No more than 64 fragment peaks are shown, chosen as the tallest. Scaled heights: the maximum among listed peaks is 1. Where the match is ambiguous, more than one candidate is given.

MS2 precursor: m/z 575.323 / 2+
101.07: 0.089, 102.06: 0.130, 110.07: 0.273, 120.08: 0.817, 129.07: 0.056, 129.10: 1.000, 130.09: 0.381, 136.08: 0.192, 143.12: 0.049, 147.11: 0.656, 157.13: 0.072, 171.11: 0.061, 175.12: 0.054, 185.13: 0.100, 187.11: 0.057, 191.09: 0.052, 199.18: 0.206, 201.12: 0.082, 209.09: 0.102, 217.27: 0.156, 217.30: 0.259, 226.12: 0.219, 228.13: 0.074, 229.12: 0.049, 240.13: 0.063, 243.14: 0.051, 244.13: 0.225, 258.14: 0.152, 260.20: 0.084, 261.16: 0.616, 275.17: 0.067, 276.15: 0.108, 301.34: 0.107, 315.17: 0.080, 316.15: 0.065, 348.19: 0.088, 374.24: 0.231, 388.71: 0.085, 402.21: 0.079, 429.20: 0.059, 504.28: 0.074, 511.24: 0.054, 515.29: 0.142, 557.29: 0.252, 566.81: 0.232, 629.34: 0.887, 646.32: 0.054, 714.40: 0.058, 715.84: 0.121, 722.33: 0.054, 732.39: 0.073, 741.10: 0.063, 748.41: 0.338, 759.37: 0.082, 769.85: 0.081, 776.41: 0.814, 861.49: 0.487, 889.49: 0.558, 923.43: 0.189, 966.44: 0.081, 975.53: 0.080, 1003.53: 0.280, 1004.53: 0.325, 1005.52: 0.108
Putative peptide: RASSLNFLNK (0.99)
Mods: none | Calculated monoisotopic mass: 1148.6302 Da | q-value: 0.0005 | From protein: Kinesin light chain 2 (Klc2, O88448) | Protein's organism: Mus musculus | Neutral mass: 1148.631 Da | Stretches of unproven order: R1-S4
Fragment ions:
y(1): 147.11
y(2): 261.16
y(3): 374.24
b(4): 402.21
b(5): 515.29
b(6): 629.34
b(6)(2+): 315.17
b(7): 776.41
b(7)(2+): 388.71
b(8): 889.49
b(9): 1003.53
y(1)-H2O: 129.10
y(1)-NH3: 130.09
y(2)-NH3: 244.13
y(4)-NH3: 504.28
y(9)-H2O: 975.53
b(7)-NH3: 759.37
a(7): 748.41
a(8): 861.49
precursor-NH3(2+): 566.81
int. SL: 201.12
int. LN: 228.13
immonium F: 120.08
b(9) isotope: 1004.53

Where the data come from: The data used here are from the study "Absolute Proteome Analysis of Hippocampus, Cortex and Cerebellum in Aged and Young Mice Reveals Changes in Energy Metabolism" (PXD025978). Sample source (organism): Mus musculus. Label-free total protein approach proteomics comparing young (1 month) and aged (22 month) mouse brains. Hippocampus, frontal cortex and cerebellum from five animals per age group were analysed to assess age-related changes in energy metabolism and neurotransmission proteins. Sample details: strain: C57BL/10J; extract: SDS lysate, MED FASP LysC and trypsin digest. Proteins were digested with trypsin. Acquisition details: instrument Q Exactive HF, fragmentation HCD.